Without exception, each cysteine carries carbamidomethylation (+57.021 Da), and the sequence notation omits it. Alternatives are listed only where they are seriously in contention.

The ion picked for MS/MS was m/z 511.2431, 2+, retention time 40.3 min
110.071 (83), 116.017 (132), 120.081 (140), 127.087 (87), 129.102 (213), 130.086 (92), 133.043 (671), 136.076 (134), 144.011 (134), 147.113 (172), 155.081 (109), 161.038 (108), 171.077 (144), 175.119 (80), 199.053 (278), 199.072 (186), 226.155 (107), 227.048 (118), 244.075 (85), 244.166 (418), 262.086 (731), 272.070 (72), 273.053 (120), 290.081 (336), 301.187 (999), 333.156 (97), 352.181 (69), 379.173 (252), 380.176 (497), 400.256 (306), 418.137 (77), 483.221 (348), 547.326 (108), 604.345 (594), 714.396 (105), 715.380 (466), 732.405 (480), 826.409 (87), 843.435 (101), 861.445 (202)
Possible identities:
1) CEQGFVGPK, 99%
Error: +1.7 ppm
Intensity explained: 69%
Cleavages seen: 8 of 8
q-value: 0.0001
Taxon: Bombyx mori
Neutral mass: 1020.472 Da
Stretches of unproven order: none
Peak annotations: 147.113 (y1); 244.166 (y2); 301.187 (y3); 400.256 (y4); 547.326 (y5); 604.345 (y6); 732.405 (y7); 861.445 (y8); 290.081 (b2); 418.137 (b3); 129.102 (y1-H2O); 130.086 (y1-NH3); 226.155 (y2-H2O); 715.380 (y7-NH3); 843.435 (y8-H2O); 272.070 (b2-H2O); 133.043 (a1); 262.086 (a2); 127.087 (internal GP-CO); 155.081 (internal GP); 333.156 (internal QGF); 120.081 (F immonium)

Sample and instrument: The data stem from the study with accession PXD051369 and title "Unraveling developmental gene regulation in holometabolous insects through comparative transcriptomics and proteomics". Sample source (organism): Bombyx mori. Developmental time course of the silkworm Bombyx mori covering egg, larval, pupal and adult stages, profiled by paired proteomics and 3' RNA-seq from the same whole-animal samples. Five pooled replicates per timepoint were measured by label-free single-shot proteomics to characterise stage-specific protein dynamics and compare them with transcripts and with Drosophila melanogaster. The sample: material: whole animal; time: egg, freshly laid (white); stage: egg. The enzyme used for digestion was trypsin. Which instrument and fragmentation? Orbitrap Exploris 480 and HCD.